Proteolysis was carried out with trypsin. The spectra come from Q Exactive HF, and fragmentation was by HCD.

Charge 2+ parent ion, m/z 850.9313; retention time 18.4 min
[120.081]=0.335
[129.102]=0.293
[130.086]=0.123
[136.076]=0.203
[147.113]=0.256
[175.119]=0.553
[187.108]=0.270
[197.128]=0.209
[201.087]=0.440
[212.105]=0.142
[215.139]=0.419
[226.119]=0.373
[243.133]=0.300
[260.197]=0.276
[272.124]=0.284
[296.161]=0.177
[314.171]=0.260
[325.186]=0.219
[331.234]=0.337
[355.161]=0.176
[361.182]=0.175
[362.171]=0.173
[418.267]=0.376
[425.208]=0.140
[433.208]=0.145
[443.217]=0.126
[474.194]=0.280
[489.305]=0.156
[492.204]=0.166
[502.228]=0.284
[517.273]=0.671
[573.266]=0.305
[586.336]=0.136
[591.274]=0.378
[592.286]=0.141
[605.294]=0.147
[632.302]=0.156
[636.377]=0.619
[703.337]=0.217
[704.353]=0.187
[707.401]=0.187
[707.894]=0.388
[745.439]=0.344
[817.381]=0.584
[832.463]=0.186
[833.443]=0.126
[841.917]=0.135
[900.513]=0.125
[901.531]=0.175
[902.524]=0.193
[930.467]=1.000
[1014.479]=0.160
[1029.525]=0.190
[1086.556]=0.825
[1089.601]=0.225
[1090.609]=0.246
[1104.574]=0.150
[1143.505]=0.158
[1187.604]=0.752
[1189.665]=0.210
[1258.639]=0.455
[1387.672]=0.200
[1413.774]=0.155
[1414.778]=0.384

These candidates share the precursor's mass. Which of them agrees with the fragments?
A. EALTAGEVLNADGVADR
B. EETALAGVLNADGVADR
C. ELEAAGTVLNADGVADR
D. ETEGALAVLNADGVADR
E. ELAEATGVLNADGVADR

Option: E; peptide: ELAEATGVLNADGVADR.

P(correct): 99%
Assignments: y1 +R = 175.119; y3 +AD = 361.182; y5 +GV = 517.273; y6 +D = 632.302; y7 +A = 703.337; y8 +N = 817.381; y9 +L = 930.467; y10 +V = 1029.525; y11 +G = 1086.556; y12 +T = 1187.604; y13 +A = 1258.639; y14 +E = 1387.672; b2 +EL = 243.133; b3 +A = 314.171; b4 +E = 443.217; b3-H2O = 296.161; b4-H2O = 425.208; a2 = 215.139; precursor-H2O(2+) = 841.917; internal-AE = 201.087; internal-AEA = 272.124